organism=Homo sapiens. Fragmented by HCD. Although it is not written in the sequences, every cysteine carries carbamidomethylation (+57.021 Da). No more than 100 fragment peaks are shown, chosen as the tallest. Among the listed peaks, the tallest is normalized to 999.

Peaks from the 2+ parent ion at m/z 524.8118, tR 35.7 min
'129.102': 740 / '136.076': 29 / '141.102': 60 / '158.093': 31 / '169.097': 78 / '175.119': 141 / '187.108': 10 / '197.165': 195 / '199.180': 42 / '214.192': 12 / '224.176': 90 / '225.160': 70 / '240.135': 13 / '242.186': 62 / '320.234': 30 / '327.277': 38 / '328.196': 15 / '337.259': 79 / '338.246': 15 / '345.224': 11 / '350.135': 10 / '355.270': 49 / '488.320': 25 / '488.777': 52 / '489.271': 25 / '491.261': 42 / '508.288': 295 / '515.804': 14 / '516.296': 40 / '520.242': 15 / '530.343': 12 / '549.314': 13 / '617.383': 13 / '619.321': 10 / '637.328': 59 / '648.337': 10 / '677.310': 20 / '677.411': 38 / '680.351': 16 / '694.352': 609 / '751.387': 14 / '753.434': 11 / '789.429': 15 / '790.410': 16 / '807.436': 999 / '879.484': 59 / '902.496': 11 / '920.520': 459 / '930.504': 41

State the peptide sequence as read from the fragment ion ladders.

The precursor's neutral mass is 1047.609 Da, given m/z 524.8118 and charge 2+.

Reading from the C-terminal end, the y series starts at water plus a proton (19.018):
y1 175.119: +156.101 = R
y3 345.224: +170.105 = a mass that would fit A + V, or G + L/I
y4 508.288: +163.064 = Y
y5 637.328: +129.040 = E
y6 694.352: +57.024 = G
y7 807.436: +113.084 = L/I
y8 920.520: +113.084 = L/I
Last y ion to whole peptide (MH+): 128.10 = K

b series, N-terminal end first, starting from the mass of a proton (1.007):
b2 242.186: +241.179 = a mass that would fit K + L/I
b3 355.270: +113.084 = L/I

Combined: KLLGEY[170.105 Da]R. These steps give only the mass of each gap. L stands for leucine or isoleucine, which have the same mass.

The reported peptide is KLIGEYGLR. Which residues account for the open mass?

170.105: GL, 170.106 by calculation
Whole peptide: calculated 1047.608 Da, measured 1047.609.

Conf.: very high, 99%
What each peak is:
136.076 → imm. Y
158.093 → y1-NH3
175.119 → y1
214.192 → a2
224.176 → b2-H2O
225.160 → b2-NH3
242.186 → b2
327.277 → a3
328.196 → y3-NH3
337.259 → b3-H2O
338.246 → b3-NH3
345.224 → y3
350.135 → internal GEY
355.270 → b3
491.261 → y4-NH3
508.288 → y4
515.804 → parent-H2O^2+
516.296 → parent-NH3^2+
619.321 → y5-H2O
637.328 → y5
694.352 → y6
789.429 → y7-H2O
790.410 → y7-NH3
807.436 → y7
920.520 → y8